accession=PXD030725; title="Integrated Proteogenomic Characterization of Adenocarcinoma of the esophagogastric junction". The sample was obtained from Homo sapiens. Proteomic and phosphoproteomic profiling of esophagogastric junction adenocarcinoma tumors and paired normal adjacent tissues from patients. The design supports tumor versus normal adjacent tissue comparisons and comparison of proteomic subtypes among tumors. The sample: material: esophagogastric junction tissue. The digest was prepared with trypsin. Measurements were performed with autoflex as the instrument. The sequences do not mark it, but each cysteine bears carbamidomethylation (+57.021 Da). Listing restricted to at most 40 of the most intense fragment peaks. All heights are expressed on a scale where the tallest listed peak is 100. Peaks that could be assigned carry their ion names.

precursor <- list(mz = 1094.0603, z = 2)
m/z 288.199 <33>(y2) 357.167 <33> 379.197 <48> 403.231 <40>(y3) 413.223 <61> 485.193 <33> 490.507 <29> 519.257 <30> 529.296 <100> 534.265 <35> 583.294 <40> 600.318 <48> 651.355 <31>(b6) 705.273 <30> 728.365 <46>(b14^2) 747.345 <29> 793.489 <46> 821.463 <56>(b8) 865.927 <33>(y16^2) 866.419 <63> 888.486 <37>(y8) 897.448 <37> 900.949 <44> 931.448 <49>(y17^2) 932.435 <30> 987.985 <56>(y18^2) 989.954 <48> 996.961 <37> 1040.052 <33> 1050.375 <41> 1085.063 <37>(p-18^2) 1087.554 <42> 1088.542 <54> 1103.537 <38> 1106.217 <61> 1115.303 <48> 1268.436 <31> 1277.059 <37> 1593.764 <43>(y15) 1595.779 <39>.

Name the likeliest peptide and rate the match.
VLIMHGGLFSEDGVTLDDIR, probability 99%

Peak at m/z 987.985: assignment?
The annotation at m/z 987.985 is y18^2, which stands for the last 18 residues (IMHGGLFSEDGVTLDDIR), charge 2+.

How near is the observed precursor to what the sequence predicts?
The error is +0.9 ppm, given a calculated m/z of 1094.0594.